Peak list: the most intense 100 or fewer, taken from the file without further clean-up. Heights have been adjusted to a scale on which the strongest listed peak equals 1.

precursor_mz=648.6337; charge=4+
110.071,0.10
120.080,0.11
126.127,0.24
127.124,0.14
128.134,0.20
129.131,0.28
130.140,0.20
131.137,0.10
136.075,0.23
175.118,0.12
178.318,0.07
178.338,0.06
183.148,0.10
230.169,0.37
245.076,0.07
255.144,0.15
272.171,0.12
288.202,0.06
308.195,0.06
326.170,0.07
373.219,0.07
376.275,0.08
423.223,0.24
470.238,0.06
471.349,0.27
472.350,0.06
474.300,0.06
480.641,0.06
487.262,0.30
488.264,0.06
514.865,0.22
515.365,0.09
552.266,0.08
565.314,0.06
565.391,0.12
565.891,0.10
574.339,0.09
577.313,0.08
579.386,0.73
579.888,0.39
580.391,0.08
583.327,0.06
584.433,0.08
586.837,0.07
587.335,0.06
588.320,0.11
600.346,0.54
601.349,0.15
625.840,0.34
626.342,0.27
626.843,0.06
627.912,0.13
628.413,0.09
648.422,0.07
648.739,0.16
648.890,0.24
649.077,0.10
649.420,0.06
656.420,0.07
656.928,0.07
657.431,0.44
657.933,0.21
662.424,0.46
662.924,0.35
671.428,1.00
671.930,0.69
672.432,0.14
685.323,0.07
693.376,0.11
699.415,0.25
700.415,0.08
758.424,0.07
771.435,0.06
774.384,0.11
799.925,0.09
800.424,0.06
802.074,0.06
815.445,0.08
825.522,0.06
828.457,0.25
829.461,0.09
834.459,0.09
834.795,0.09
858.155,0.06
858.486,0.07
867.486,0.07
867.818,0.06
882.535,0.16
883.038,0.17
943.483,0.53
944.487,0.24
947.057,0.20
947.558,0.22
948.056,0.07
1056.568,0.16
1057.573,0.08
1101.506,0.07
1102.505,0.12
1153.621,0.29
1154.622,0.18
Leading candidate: (tmt)-KLLSK(tmt)EPSPPIDEVINTPR 0.50; or K(tmt)LLSK(tmt)EPSPPIDEVINTPR 0.45
Localization is not certain.
Taxon: Homo sapiens; Observed mass: 2590.506 Da
Interpreted peaks (first sequence):
126.127 tag reporter
127.124 tag reporter
128.134 tag reporter
129.131 tag reporter
130.140 tag reporter
131.137 tag reporter
175.118 y1
230.169 cleaved tag
245.076 internal DE
255.144 y2-NH3
272.171 y2
308.195 internal PPI
326.170 internal PID
373.219 y3
423.223 internal PPID
470.238 y4-NH3
471.349 b2
472.350 b2 isotope
487.262 y4
488.264 y4 isotope
514.865 b5++
515.365 b5++ isotope
552.266 internal PPIDE
574.339 internal SK(tmt)E
577.313 y10++
579.386 b6++
579.888 b6++ isotope
580.391 b6++ 2nd isotope
584.433 b3
600.346 y5
601.349 y5 isotope
625.840 y11++
626.342 y11++ isotope
626.843 y11++ 2nd isotope
627.912 b7++
628.413 b7++ isotope
662.424 b8-H2O++
662.924 b8-H2O++ isotope
671.428 b8++
671.930 b8++ isotope
672.432 b8++ 2nd isotope
699.415 y6
700.415 y6 isotope
828.457 y7
829.461 y7 isotope
882.535 b12++
883.038 b12++ isotope
943.483 y8
944.487 y8 isotope
947.057 b13++
947.558 b13++ isotope
948.056 b13++ 2nd isotope
1056.568 y9
1057.573 y9 isotope
1153.621 y10
1154.622 y10 isotope

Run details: Species: Homo sapiens. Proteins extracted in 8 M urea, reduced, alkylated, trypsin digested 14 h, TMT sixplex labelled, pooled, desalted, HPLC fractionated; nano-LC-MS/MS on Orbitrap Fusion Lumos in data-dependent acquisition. Sample conditions: material: cultured cells. The proteins underwent trypsin digestion. Which instrument and fragmentation? Orbitrap Fusion Lumos and HCD.